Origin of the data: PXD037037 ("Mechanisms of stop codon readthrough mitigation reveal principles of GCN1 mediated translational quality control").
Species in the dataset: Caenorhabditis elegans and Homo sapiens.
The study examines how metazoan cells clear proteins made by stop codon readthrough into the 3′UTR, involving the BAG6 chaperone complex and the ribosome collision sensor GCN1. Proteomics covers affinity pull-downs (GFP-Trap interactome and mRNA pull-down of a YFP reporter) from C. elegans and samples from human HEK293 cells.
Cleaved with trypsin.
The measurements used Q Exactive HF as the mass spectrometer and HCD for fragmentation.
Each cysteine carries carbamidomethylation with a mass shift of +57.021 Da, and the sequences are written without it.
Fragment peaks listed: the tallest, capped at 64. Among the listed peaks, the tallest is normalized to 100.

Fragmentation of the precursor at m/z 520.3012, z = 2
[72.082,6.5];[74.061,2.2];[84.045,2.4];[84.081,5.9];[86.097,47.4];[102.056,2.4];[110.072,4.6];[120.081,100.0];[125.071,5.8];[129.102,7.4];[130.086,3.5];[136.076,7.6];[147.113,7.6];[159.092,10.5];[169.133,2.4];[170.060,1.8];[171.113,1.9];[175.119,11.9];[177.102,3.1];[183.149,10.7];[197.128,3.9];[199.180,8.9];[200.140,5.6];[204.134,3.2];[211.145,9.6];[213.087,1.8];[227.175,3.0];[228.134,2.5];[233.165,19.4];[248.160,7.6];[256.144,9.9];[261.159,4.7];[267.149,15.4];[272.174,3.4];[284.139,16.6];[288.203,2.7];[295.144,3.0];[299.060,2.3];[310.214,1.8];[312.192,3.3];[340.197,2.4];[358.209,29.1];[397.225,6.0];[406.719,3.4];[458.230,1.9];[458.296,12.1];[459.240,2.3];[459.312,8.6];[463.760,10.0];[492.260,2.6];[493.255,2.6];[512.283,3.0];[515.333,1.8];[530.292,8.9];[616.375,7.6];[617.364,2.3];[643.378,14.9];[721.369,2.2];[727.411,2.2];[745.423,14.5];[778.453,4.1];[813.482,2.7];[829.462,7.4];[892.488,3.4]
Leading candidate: LPWLATPGGK (confidence 99%)
Mods: none
Elemental formula: C50H78N12O12
Monoisotopic mass: 1038.5862 Da
Precursor error: +1.6 ppm
Share of listed intensity explained: 37%
Protein match: 2-hydroxyacyl-CoA lyase (hacl-1, Q17474)
Taxon: Caenorhabditis elegans
Stretches of unproven order: A5-T6
Fragment matches: imm. T 74.061, imm. K-NH3 84.081, imm. L/I 86.097, y1-H2O 129.102, y1-NH3 130.086, y1 147.113, imm. W 159.092, a2 183.149, y2 204.134, b2 211.145, y3 261.159, y4-H2O 340.197, y4 358.209, b3 397.225, y8-NH3++ 406.719, y9++ 463.760, y6-H2O 512.283, y6 530.292, y7 643.378, y8 829.462